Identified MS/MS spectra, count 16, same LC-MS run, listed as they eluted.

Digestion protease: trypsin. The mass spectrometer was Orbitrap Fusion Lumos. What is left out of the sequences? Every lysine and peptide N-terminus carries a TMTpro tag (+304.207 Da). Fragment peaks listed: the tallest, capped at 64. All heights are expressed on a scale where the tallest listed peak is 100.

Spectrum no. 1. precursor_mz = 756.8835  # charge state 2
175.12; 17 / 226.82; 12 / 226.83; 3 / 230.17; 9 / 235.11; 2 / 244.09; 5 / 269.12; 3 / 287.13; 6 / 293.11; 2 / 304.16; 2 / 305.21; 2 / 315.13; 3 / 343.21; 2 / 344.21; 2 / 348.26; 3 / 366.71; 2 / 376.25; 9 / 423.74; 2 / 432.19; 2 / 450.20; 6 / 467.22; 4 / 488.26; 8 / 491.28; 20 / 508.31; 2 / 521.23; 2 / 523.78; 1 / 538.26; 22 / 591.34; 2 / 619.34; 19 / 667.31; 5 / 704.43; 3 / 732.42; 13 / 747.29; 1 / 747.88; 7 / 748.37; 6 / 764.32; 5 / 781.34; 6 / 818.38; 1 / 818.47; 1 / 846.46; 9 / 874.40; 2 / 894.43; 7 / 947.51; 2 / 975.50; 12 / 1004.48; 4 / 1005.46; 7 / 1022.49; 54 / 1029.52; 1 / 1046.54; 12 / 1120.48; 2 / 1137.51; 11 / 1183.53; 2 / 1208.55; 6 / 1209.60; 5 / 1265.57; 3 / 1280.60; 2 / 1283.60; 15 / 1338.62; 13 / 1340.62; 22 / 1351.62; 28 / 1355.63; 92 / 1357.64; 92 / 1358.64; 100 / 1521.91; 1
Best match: ADQINEAYER
Confidence: 99%
Bond coverage: 9 of 9
Fragment ions:
mz,ion
175.12,y1
287.13,y2-17
304.16,y2
305.21,cleaved tag
315.13,internal NEA
348.26,a1
376.25,b1
450.20,y3-17
467.22,y3
491.28,b2
521.23,y4-17
538.26,y4
591.34,a3
619.34,b3
667.31,y5
704.43,a4
732.42,b4
747.88,prec-18^2
748.37,prec-17^2
764.32,y6-17
781.34,y6
818.47,a5
846.46,b5
894.43,y7
947.51,a6
975.50,b6
1004.48,y8-18
1005.46,y8-17
1022.49,y8
1029.52,b7-17
1046.54,b7
1120.48,y9-17
1137.51,y9
1209.60,b8

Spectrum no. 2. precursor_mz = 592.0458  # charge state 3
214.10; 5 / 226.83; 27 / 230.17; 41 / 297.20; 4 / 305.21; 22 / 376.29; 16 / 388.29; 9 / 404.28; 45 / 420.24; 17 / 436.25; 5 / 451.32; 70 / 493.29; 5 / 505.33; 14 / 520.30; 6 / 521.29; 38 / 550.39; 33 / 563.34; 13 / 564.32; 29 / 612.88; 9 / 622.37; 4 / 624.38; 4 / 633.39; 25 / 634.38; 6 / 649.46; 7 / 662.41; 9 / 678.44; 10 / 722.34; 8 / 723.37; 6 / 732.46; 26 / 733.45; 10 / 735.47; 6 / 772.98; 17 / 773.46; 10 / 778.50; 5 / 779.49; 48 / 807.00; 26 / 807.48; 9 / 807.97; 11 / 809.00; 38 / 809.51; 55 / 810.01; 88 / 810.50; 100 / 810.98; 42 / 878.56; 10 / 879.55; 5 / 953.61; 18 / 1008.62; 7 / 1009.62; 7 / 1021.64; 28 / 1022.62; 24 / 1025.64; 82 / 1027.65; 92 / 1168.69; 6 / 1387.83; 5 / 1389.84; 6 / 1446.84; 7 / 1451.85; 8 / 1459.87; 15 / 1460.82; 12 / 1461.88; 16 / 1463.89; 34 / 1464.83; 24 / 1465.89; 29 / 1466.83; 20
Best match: GTKTEVVK
Confidence: 90%
Bond coverage: 5 of 7
Fragment ions:
mz,ion
305.21,cleaved tag
451.32,y1
550.39,y2
563.34,b5^2
612.88,b6^2
649.46,y3
662.41,b7^2
778.50,y4
878.56,b3-17
879.55,y5

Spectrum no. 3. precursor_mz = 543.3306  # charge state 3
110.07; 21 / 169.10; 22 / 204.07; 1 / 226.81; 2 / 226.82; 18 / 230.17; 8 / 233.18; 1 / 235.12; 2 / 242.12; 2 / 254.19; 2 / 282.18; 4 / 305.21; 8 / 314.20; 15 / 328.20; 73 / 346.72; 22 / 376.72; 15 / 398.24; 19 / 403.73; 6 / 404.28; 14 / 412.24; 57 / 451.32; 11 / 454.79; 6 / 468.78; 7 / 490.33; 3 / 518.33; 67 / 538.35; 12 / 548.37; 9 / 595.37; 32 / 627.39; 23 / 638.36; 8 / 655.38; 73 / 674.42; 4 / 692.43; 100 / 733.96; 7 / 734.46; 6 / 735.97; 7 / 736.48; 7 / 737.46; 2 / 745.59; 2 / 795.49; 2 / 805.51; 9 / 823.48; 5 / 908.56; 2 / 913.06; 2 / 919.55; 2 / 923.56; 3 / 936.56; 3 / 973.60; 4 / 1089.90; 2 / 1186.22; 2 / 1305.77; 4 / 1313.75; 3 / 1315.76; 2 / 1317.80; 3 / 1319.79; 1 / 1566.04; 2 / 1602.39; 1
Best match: VNHPALPGSK
Confidence: 99%
Bond coverage: 9 of 9
Fragment ions:
mz,ion
110.07,imm(H)
169.10,internal PA
235.12,internal HP
242.12,internal PGS
282.18,internal PAL
305.21,cleaved tag
328.20,b3^2
346.72,y4^2
376.72,b4^2
403.73,b5-17^2
404.28,b1
412.24,b5^2
451.32,y1
468.78,b6^2
490.33,a2
518.33,b2
538.35,y2
595.37,y3
627.39,a3
638.36,b3-17
655.38,b3
674.42,y4-18
692.43,y4
805.51,y5
823.48,b5
908.56,a6
936.56,b6
973.60,y7

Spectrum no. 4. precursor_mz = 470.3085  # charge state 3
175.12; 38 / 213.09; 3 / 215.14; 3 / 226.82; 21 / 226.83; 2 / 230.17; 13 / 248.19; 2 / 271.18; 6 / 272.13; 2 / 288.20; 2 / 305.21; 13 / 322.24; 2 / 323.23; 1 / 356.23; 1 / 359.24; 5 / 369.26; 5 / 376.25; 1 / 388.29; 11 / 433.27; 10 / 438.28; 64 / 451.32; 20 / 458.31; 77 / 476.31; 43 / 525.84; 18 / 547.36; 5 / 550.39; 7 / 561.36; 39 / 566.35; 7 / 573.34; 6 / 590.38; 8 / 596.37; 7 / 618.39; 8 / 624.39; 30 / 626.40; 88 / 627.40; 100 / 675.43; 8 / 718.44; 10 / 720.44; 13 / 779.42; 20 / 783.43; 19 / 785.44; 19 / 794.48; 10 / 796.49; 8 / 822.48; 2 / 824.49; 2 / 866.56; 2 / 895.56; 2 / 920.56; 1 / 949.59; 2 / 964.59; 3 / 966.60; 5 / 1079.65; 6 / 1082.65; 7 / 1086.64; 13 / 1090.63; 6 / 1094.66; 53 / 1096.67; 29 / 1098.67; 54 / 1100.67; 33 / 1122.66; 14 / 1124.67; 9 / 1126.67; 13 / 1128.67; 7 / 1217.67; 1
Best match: KVDVAIR
Confidence: 99%
Bond coverage: 6 of 6
Fragment ions:
mz,ion
175.12,y1
271.18,y2-17
288.20,y2
305.21,cleaved tag
359.24,y3
369.26,b1^2
458.31,y4
476.31,b3^2
525.84,b4^2
561.36,b5^2
573.34,y5

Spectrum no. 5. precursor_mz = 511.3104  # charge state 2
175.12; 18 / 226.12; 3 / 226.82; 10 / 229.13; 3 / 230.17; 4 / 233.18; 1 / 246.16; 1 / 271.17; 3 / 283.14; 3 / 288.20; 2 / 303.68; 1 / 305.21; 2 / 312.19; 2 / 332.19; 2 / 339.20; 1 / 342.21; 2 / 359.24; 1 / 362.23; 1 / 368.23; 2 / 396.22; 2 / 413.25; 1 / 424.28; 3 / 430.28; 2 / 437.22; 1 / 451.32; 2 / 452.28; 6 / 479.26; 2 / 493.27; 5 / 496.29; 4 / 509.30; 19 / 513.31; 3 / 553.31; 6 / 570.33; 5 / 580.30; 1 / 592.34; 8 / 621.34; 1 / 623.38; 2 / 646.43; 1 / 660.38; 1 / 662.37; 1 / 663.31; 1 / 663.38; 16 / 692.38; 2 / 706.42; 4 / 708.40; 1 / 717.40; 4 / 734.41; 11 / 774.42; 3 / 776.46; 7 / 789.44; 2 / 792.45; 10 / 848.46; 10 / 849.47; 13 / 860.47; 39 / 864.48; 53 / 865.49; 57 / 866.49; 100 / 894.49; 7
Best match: GMVALAR
Confidence: 90%
Bond coverage: 6 of 6
Fragment ions:
mz,ion
175.12,y1
229.13,y2-17
246.16,y2
305.21,cleaved tag
342.21,y3-17
359.24,y3
362.23,b1
413.25,y4-17
430.28,y4
493.27,b2
592.34,b3
660.38,y6
663.38,b4
776.46,b5

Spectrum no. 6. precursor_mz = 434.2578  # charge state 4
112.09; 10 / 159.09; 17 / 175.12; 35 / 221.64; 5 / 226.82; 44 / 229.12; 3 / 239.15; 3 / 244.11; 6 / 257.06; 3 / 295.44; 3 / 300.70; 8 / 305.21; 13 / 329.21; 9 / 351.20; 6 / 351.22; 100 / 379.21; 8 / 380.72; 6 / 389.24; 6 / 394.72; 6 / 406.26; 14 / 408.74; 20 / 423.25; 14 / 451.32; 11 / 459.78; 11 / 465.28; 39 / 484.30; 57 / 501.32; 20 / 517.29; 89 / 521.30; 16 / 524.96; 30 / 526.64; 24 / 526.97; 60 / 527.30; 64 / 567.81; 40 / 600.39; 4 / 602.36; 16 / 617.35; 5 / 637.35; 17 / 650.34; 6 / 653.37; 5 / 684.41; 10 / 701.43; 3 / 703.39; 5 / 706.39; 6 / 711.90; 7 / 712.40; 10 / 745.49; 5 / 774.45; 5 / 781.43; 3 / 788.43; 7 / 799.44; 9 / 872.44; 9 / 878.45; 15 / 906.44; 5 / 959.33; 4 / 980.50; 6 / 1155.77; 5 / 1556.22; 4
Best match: RTGWLDTVAVRR
Confidence: 99%
Bond coverage: 7 of 11
Fragment ions:
mz,ion
112.09,imm(R-17)
159.09,imm(W)
175.12,y1
229.12,internal LD
244.11,internal GW
300.70,y5^2
305.21,cleaved tag
351.22,y6^2
394.72,b4-17^2
408.74,y7^2
459.78,b5^2
465.28,y8^2
484.30,y4-17
501.32,y4
517.29,b6^2
567.81,b7^2
600.39,y5
602.36,b3-17
617.35,b8^2
637.35,y11^2
684.41,y6-17
701.43,y6
788.43,b4-17
799.44,y7-17

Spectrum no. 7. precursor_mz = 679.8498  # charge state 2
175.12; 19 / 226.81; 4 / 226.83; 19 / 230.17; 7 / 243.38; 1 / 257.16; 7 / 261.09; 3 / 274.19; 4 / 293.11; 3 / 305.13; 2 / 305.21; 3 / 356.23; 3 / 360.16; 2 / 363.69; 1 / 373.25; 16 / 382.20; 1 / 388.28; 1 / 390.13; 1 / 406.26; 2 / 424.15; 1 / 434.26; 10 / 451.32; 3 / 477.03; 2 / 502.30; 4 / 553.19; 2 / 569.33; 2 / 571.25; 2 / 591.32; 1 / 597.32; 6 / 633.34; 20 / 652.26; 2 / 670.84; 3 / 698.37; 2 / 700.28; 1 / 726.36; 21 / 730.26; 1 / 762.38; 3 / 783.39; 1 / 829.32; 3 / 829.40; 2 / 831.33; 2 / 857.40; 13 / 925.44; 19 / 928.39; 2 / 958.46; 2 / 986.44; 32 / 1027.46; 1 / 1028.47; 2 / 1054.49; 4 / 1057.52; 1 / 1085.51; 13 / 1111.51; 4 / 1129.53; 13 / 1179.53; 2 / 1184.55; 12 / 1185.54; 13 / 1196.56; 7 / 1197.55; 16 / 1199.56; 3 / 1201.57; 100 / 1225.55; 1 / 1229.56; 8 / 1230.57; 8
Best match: EYEMEVVR
Confidence: 99%
Bond coverage: 7 of 7
Fragment ions:
mz,ion
175.12,y1
257.16,y2-17
261.09,internal EM
274.19,y2
293.11,internal YE
305.21,cleaved tag
356.23,y3-17
360.16,internal MEV
373.25,y3
390.13,internal EME
406.26,a1
424.15,internal YEM
434.26,b1
502.30,y4
553.19,internal YEME
569.33,a2
597.32,b2
633.34,y5
670.84,prec-18^2
698.37,a3
726.36,b3
762.38,y6
829.40,a4
857.40,b4
925.44,y7
986.44,b5
1057.52,a6
1085.51,b6

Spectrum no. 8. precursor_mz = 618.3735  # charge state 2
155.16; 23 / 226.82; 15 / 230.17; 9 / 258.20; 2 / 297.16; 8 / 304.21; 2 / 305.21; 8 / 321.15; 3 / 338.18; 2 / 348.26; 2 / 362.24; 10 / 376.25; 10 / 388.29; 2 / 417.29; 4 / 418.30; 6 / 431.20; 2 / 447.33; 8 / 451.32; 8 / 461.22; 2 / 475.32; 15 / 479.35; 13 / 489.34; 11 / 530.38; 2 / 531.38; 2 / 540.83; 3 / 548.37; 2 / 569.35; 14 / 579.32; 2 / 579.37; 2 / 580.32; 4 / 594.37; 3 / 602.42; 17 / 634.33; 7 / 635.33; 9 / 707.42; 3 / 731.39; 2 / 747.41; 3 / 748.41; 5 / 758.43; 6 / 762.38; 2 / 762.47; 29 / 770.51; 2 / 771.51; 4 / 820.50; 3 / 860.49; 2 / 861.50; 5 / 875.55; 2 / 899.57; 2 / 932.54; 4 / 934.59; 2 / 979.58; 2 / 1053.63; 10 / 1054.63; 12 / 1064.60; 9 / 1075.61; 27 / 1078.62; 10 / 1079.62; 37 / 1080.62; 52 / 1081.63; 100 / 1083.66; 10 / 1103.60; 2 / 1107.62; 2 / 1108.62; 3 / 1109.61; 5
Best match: AILPAQYR
Confidence: 90%
Bond coverage: 5 of 7
Fragment ions:
mz,ion
305.21,cleaved tag
321.15,y2-17
338.18,y2
348.26,a1
376.25,b1
489.34,b2
602.42,b3
634.33,y5
747.41,y6
770.51,b5
860.49,y7

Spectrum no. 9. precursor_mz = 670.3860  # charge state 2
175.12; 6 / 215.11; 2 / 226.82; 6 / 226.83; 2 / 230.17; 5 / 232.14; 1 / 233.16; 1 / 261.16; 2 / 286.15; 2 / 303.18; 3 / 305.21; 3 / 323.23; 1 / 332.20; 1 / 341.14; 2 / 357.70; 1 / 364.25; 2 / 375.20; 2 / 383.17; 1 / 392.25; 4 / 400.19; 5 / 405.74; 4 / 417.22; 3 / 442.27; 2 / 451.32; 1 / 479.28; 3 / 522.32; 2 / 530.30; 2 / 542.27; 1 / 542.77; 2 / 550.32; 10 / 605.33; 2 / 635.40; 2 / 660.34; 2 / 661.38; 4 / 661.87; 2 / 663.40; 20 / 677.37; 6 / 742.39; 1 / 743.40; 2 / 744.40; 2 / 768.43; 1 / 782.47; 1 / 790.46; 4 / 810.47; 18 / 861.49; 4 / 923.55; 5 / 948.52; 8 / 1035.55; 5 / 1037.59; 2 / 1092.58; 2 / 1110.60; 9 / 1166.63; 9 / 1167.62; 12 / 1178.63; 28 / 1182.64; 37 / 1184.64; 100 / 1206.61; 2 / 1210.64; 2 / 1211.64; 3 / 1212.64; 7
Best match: SSAIFINAGR
Confidence: 99%
Bond coverage: 9 of 9
Fragment ions:
mz,ion
175.12,y1
215.11,y2-17
232.14,y2
286.15,y3-17
303.18,y3
305.21,cleaved tag
364.25,a1
375.20,internal FIN
392.25,b1
400.19,y4-17
417.22,y4
479.28,b2
522.32,a3
530.30,y5
550.32,b3
635.40,a4
660.34,y6-17
661.38,prec-18^2
661.87,prec-17^2
663.40,b4
677.37,y6
782.47,a5
790.46,y7
810.47,b5
861.49,y8
923.55,b6
948.52,y9
1037.59,b7

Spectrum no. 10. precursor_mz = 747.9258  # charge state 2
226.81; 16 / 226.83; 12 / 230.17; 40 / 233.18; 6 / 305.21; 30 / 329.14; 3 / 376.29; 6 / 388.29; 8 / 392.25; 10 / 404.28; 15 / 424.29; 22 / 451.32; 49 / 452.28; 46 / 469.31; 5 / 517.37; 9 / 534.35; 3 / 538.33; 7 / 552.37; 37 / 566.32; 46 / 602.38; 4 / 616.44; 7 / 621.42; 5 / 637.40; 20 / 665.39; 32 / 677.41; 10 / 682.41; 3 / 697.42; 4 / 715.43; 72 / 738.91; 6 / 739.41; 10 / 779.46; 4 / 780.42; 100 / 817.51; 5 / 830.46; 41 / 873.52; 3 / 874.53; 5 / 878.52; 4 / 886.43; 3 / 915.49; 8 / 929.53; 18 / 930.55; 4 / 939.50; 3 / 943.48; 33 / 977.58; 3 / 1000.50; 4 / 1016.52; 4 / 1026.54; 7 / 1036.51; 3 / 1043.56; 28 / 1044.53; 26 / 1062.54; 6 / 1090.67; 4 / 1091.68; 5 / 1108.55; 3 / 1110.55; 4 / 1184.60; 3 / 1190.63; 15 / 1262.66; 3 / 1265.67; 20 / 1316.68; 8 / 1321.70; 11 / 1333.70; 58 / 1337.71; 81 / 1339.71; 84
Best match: FNVDYTK
Confidence: 99%
Bond coverage: 6 of 6
Fragment ions:
mz,ion
305.21,cleaved tag
329.14,internal NVD
424.29,a1
451.32,y1
452.28,b1
534.35,y2-18
538.33,a2
552.37,y2
566.32,b2
637.40,a3
665.39,b3
697.42,y3-18
715.43,y3
738.91,prec-18^2
739.41,prec-17^2
780.42,b4
830.46,y4
915.49,a5
929.53,y5
943.48,b5
1043.56,y6
1044.53,b6
Another precursor seems to contribute: VIVEQGIK (2+), giving b2 517.37, b3 616.44, y3 621.42, y5 878.52, b6 930.55

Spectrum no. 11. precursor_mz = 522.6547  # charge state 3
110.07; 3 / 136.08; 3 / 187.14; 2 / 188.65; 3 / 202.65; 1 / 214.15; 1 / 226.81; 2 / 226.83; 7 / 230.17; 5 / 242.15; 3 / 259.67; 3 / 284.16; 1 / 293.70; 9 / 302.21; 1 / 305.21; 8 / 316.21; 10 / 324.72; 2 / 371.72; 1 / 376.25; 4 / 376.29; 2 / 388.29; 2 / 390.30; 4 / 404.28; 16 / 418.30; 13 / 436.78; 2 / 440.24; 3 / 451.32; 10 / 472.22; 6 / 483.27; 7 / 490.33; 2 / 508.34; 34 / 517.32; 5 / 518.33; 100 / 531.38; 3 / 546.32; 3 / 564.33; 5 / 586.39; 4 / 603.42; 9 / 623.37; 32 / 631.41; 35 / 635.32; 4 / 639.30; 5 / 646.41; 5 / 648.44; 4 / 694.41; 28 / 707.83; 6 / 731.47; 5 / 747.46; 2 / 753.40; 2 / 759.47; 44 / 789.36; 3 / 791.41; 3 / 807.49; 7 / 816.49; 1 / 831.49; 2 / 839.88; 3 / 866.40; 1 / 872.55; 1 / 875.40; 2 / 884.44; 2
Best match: VNIQIADGK
Confidence: 99%
Bond coverage: 8 of 8
Fragment ions:
mz,ion
214.15,internal IQ-28
242.15,internal IQ
305.21,cleaved tag
376.29,a1
404.28,b1
451.32,y1
490.33,a2
508.34,y2
518.33,b2
603.42,a3
623.37,y3
631.41,b3
694.41,y4
731.47,a4
759.47,b4
807.49,y5
872.55,b5
Another precursor seems to contribute: APLVMVVDHQR (3+), giving y3 440.24, b3 586.39, y6 753.40, b5 816.49, y7 884.44

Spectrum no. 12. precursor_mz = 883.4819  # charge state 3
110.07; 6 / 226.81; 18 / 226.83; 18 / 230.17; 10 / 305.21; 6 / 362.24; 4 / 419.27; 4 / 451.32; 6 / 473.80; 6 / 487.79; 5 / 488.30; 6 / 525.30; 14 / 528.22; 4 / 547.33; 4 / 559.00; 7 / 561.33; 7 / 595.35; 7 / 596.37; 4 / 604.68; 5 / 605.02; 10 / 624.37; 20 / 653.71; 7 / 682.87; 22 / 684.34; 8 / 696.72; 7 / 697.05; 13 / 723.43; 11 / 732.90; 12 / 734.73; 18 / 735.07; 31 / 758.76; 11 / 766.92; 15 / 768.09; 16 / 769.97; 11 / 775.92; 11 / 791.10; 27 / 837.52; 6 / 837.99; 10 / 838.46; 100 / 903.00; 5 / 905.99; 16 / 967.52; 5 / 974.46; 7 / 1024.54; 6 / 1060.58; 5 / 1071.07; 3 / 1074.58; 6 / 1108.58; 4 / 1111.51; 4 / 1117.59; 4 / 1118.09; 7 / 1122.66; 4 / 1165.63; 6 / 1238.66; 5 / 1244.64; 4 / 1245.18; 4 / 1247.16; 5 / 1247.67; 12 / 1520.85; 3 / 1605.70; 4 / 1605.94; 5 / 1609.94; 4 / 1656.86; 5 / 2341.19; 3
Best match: GYVVDPLGKHHFENVSIE
Confidence: 90%
Bond coverage: 7 of 17
Fragment ions:
mz,ion
110.07,imm(H)
305.21,cleaved tag
362.24,b1
525.30,b2
528.22,internal HFEN
596.37,a3
624.37,b3
723.43,b4
837.52,internal PLGKH
837.99,b10^2
838.46,b5
905.99,y13^2
974.46,y8
1111.51,y9

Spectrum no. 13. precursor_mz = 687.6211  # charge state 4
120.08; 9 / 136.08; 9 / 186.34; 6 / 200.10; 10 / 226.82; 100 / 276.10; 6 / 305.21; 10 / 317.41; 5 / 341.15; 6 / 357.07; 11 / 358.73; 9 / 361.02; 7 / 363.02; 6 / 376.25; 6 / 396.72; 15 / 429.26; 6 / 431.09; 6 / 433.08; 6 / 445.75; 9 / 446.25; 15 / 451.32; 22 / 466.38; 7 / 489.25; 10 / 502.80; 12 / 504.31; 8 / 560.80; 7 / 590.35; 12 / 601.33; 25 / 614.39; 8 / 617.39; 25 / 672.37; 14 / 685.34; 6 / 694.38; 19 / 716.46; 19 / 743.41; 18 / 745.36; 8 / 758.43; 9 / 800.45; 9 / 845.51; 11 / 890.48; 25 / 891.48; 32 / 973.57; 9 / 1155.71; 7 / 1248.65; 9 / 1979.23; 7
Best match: QALVEQM[+15.9949]QPGSAALIFAAPEVTR
Confidence: 90%
Bond coverage: 10 of 22
Fragment ions:
mz,ion
120.08,imm(F)
305.21,cleaved tag
504.31,b2
601.33,y5
617.39,b3
672.37,y6
716.46,b4
743.41,y7
845.51,b5
890.48,y8
973.57,b6
1248.65,b8

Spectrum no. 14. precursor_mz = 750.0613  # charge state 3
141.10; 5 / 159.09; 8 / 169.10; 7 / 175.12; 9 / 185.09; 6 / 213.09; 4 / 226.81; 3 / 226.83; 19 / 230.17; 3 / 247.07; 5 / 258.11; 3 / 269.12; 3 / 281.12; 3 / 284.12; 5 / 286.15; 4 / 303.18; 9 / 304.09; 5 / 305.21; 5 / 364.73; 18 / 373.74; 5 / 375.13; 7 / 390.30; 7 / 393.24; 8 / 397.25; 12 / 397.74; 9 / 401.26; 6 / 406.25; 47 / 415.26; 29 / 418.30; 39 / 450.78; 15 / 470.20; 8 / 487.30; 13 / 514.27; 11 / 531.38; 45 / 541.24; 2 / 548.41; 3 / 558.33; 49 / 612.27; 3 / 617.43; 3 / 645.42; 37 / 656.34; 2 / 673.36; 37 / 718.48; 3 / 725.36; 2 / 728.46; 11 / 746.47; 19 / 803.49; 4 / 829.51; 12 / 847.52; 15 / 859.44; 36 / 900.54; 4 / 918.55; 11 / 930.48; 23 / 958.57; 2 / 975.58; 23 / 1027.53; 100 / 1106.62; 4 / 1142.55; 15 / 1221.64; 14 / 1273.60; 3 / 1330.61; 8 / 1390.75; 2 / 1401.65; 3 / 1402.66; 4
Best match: LLNTTAGMDPAWDAAIQR
Confidence: 99%
Bond coverage: 16 of 17
Fragment ions:
mz,ion
141.10,internal PA-28
159.09,imm(W)
169.10,internal PA
175.12,y1
185.09,internal DP-28
213.09,internal DP
247.07,internal MD
258.11,internal DAA
284.12,internal DPA
286.15,y2-17
303.18,y2
304.09,internal GMD
305.21,cleaved tag
375.13,internal AGMD
390.30,a1
418.30,b1
470.20,internal DPAW
487.30,y4
514.27,y9^2
531.38,b2
541.24,internal PAWDA
558.33,y5
612.27,internal PAWDAA
617.43,a3
645.42,b3
656.34,y6-17
673.36,y6
718.48,a4
728.46,b4-18
746.47,b4
829.51,b5-18
847.52,b5
859.44,y7
900.54,b6-18
918.55,b6
930.48,y8
975.58,b7
1027.53,y9
1106.62,b8
1142.55,y10
1221.64,b9
1273.60,y11
1330.61,y12
1401.65,y13
1402.66,y13 iso1

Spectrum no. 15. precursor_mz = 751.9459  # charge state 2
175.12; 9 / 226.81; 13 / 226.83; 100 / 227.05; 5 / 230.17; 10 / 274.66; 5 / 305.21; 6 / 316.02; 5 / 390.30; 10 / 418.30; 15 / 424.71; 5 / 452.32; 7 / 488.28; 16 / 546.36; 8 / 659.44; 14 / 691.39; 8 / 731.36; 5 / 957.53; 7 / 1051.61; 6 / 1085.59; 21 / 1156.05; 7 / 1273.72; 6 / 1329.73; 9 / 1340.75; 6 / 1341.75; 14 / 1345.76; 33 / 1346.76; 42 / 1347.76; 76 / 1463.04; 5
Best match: LQIINELAER
Confidence: 99%
Bond coverage: 6 of 9
Fragment ions:
mz,ion
175.12,y1
305.21,cleaved tag
390.30,a1
418.30,b1
488.28,y4
546.36,b2
659.44,b3
731.36,y6
957.53,y8
1085.59,y9

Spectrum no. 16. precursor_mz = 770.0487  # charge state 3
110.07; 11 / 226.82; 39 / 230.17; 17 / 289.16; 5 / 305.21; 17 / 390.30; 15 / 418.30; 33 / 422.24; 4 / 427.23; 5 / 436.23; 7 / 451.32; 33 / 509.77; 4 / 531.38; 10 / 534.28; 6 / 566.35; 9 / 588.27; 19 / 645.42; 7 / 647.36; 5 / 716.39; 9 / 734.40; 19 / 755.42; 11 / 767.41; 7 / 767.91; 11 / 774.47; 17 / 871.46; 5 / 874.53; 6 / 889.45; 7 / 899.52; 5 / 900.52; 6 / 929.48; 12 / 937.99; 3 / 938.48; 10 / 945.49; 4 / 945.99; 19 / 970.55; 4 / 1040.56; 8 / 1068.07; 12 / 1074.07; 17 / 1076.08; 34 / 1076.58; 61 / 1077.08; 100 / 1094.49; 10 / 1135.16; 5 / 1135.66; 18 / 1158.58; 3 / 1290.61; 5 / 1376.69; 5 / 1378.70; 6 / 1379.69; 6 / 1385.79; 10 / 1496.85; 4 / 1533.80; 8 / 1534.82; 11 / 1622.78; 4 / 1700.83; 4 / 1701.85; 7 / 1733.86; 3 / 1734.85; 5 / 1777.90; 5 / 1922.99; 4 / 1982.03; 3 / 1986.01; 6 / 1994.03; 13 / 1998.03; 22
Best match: NDLSHFPVPFFDPSDNR
Confidence: 90%
Bond coverage: 8 of 16
Fragment ions:
mz,ion
110.07,imm(H)
289.16,y2
305.21,cleaved tag
427.23,b5-18^2
436.23,b5^2
509.77,b6^2
534.28,b2
588.27,y5
647.36,b3
716.39,b4-18
734.40,b4
871.46,b5
1094.49,y9
1290.61,y11